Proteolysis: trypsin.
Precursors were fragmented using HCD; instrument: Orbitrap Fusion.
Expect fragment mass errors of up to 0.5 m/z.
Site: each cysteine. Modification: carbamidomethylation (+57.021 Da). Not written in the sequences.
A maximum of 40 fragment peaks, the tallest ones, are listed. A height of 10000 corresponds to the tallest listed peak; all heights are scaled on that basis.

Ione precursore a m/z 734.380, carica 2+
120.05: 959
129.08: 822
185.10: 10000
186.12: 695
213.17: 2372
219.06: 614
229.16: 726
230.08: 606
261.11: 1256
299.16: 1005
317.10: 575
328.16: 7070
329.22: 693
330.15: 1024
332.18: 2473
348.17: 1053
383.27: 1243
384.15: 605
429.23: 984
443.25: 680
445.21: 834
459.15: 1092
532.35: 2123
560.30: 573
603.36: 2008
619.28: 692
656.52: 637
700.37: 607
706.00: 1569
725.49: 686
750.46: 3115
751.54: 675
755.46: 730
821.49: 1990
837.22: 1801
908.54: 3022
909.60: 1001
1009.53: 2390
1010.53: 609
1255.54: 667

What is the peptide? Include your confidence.
VIDMTSAFASIANK [99%]

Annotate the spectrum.
120.05	imm F
129.08	y1-H2O+
185.10	a2+
213.17	b2+
261.11	y2+
328.16	b3+
332.18	y3+
445.21	y4+
459.15	b4+
532.35	y5+
560.30	b5+
603.36	y6+
619.28	a6+
700.37	b7-H2O+
725.49	p-H2O++
750.46	y7+
751.54	y7+ M+1
821.49	y8+
908.54	y9+
909.60	y9+ M+1
1009.53	y10+
1010.53	y10+ M+1
1255.54	y12+

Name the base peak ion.
For m/z 185.10, the assignment is a2+: the first 2 residues (VI), charge 1+, minus CO.